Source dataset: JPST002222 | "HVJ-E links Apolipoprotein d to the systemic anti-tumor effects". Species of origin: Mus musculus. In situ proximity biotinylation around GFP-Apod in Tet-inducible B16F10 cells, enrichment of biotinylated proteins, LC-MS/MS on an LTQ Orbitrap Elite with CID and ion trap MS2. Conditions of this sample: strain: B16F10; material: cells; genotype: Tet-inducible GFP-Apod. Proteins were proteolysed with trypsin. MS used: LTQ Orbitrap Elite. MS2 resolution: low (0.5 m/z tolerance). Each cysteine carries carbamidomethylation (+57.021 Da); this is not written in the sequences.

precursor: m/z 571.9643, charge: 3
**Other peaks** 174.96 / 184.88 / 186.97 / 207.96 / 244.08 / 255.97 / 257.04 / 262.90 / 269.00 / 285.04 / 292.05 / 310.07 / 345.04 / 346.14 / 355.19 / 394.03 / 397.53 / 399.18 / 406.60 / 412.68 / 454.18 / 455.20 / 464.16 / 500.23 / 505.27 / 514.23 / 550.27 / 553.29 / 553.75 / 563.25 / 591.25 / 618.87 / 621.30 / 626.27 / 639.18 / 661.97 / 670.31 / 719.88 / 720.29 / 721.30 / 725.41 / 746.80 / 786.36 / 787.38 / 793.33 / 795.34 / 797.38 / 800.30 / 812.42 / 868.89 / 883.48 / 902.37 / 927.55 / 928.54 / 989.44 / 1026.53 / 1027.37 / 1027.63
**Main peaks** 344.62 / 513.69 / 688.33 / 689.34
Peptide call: KRPEDVSDVPSESLR (0.99)
Modifications: none | Monoisotopic mass: 1712.8693 Da | Mass error: +1.0 ppm | Share of listed intensity explained: 67% | Bond coverage: 7 of 14 | Precursor neutral mass: 1712.871 Da | Residues the ladder does not order: R2-D5, S11-R15
Labelled peaks:
y5	591.25
y6	688.33
y6++	344.62
y7	787.38
y9	989.44
y14++	793.33
b5	626.27
b6	725.41
b7	812.42
b7++	406.60
b8++	464.16
b9	1026.53
b9++	513.69
b7-NH3	795.34
b8-H2O++	455.20
b10-H2O++	553.29
y6 iso1	689.34
b9 iso1	1027.37